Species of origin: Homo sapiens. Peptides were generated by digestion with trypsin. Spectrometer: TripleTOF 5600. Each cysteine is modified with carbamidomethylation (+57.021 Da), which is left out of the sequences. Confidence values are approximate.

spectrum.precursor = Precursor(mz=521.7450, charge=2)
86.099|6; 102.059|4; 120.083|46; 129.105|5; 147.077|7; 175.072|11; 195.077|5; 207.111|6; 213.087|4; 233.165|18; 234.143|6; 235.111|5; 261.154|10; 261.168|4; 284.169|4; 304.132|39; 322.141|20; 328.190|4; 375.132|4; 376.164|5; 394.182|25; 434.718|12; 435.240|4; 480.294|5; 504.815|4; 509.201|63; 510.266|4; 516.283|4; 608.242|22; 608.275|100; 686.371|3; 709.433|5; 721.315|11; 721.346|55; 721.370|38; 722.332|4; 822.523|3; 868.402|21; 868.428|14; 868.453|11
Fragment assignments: {"234.14": "y2", "394.18": "y3", "509.20": "y4", "608.28": "y5", "721.35": "y6", "868.43": "y7", "434.72": "y7++", "175.07": "b2", "322.14": "b3", "376.16": "y3-H2O", "304.13": "b3-H2O", "516.28": "b5-H2O", "147.08": "a2", "328.19": "int. LVD", "375.13": "int. VDC", "86.10": "L/I immonium", "120.08": "F immonium"}
Putative peptide: SSFLVDCSK (0.99)
Modified residues: only the fixed ones
Calculated mass: 1041.4801 Da
Precursor error: -4.5 ppm
Intensity explained: 68%
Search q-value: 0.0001
Taxon: Homo sapiens
Residues the ladder does not order: S8-K9